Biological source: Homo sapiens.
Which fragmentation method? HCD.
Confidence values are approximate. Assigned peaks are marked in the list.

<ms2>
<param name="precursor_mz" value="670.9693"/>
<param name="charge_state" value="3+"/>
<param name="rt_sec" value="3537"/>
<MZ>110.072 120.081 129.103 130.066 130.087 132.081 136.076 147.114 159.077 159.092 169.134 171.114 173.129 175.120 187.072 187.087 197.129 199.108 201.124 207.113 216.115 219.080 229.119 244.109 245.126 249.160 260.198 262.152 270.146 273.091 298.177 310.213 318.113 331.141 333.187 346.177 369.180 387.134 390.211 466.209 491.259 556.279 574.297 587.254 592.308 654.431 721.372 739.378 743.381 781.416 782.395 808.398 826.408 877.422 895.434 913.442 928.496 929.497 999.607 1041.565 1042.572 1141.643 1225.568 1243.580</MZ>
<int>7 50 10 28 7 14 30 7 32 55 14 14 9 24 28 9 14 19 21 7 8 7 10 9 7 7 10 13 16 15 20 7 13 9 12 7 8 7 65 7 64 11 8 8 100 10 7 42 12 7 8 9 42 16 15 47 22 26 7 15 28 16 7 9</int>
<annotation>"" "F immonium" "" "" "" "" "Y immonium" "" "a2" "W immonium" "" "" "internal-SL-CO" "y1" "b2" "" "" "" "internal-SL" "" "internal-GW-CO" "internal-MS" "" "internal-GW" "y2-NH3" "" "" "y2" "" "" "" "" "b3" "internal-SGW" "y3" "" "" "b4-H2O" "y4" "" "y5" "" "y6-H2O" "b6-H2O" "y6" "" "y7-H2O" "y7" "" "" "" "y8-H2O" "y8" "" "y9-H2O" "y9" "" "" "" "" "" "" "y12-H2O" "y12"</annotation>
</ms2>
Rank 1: N[+0.9840]AMSSLYSGWSSFTTGASR - very strong
Mods: deamidation on N1
Formula: C86H127N23O31S
Calculated monoisotopic mass: 2009.8789 Da
Precursor mass error: +3.6 ppm
Explained intensity: 64%
From protein: ADP-ribosylation factor GTPase-activating protein 1 (ARFGAP1, Q8N6T3)
Protein positions: 202-220
Organism: Homo sapiens
Precursor neutral mass: 2009.886 Da